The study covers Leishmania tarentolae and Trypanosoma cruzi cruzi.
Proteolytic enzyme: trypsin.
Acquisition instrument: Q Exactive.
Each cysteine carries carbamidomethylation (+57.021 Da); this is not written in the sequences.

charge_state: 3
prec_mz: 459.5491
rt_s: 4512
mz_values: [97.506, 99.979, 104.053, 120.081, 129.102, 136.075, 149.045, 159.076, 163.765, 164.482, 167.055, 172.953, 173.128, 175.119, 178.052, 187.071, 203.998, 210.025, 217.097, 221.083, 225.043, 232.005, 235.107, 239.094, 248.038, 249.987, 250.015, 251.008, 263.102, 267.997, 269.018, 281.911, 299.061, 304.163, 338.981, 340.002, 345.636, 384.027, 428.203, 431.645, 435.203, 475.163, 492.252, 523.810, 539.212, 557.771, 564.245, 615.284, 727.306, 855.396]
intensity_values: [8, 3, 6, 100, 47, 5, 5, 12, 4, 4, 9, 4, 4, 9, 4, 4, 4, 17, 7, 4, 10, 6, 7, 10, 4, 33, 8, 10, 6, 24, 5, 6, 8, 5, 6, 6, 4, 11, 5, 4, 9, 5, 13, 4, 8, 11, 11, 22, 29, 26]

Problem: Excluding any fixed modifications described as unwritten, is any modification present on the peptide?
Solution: No, there is none to report.

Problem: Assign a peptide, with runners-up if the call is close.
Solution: FDMKKYEMER
Reliability: 99%

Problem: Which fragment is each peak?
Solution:
m/z 104.053: imm. M
m/z 120.081: imm. F
m/z 136.075: imm. Y
m/z 175.119: y1+
m/z 235.107: a2+
m/z 263.102: b2+
m/z 304.163: y2+
m/z 428.203: y6++
m/z 435.203: y3+
m/z 492.252: y7++
m/z 557.771: y8++
m/z 564.245: y4+
m/z 615.284: y9++
m/z 727.306: y5+
m/z 855.396: y6+

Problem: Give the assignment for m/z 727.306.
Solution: The peak at m/z 727.306 is y5+: the last 5 residues (YEMER), charge 1+.

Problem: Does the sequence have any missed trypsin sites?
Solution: missed=2; after K4 and K5.

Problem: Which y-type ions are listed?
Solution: y1, y2, y3, y4, y5, y6, y7, y8 and y9.